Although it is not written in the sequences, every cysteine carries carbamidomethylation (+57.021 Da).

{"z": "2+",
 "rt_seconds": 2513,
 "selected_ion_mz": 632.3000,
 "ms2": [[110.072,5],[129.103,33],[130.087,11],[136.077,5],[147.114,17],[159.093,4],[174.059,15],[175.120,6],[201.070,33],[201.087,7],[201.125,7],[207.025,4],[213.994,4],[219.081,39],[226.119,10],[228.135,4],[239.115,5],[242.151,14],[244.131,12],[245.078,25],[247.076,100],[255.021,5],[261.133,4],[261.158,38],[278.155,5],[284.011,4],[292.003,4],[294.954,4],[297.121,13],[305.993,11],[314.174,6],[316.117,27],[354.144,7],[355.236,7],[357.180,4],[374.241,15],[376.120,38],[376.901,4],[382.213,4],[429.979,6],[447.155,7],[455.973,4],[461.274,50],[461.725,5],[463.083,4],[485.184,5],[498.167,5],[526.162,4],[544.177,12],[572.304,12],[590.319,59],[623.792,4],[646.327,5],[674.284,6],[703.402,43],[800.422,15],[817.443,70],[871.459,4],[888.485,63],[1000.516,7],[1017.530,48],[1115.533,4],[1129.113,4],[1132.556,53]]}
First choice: MDEANLESLNK (99%)
Modifications: none; Chemical formula: C51H86N14O21S; Theoretical neutral mass: 1262.5813 Da; From protein: Solute carrier organic anion transporter family member 1B1 (SLCO1B1, Q9Y6L6); Protein positions: 665-675; Order not fixed by the main ion series: none
Fragment assignments: 129.10 = y1-H2O, 130.09 = y1-NH3, 147.11 = y1, 201.09 = internal EA, 201.13 = internal SL, 219.08 = a2, 228.14 = internal NL, 244.13 = y2-NH3, 245.08 = internal DE, 247.08 = b2, 261.16 = y2, 316.12 = internal DEA, 357.18 = internal NLE, 374.24 = y3, 376.12 = b3, 447.16 = b4, 461.27 = y4, 544.18 = b5-NH3, 572.30 = y5-H2O, 590.32 = y5, 623.79 = prec-NH3²⁺, 674.28 = b6, 703.40 = y6, 800.42 = y7-NH3, 817.44 = y7, 871.46 = y8-NH3, 888.49 = y8, 1017.53 = y9, 1115.53 = y10-NH3, 1132.56 = y10

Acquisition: Taxon: Homo sapiens. The experiment used HCD for fragmentation.